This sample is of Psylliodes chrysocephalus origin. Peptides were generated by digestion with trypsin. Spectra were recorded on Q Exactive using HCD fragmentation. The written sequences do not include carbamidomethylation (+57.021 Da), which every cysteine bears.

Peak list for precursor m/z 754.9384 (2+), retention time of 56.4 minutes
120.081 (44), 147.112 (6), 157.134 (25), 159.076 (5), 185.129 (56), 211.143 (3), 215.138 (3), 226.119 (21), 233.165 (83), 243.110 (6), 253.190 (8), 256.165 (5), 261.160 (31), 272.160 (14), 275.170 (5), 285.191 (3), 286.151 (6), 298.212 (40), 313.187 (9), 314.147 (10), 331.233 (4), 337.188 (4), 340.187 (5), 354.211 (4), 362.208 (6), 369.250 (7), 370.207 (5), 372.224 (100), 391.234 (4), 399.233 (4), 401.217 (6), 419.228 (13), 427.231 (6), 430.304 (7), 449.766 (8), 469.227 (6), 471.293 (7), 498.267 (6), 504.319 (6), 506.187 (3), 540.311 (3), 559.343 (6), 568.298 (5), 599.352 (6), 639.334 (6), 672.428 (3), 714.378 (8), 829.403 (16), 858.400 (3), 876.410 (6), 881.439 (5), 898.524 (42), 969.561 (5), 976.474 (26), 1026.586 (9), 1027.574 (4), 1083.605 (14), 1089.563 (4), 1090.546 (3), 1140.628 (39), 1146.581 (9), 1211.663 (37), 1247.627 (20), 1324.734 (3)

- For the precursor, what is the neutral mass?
  Computed: 1507.862 Da. Method: (m/z − 1.00728) × 2.

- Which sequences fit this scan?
  ALIAGGGAPEIEVALK
Assignment confidence: 99%

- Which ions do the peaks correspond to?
  y1+ = 147.11 | a2+ = 157.13 | b2+ = 185.13 | internal-GAP = 226.12 | internal-AGGG = 243.11 | b3+ = 298.21 | y3+ = 331.23 | internal-PEI = 340.19 | b4+ = 369.25 | y4+ = 430.30 | y8++ = 449.77 | internal-PEIE = 469.23 | b7+ = 540.31 | y5+ = 559.34 | internal-PEIEV = 568.30 | internal-PEIEVA = 639.33 | y6+ = 672.43 | y8+ = 898.52 | y9+ = 969.56 | y10+ = 1026.59 | y11+ = 1083.61 | y12+ = 1140.63 | y13+ = 1211.66 | y14+ = 1324.73
Probably mixed in: FITGLFDDQVPQK (2+, m/z 754.39): b2+ = 261.16 | y2+ = 275.17 | b3+ = 362.21 | y3+ = 372.22 | b4+ = 419.23 | y4+ = 471.29 | y5+ = 599.35 | y6+ = 714.38 | y7+ = 829.40 | y8+ = 976.47 | y9+ = 1089.56 | y10+ = 1146.58 | y11+ = 1247.63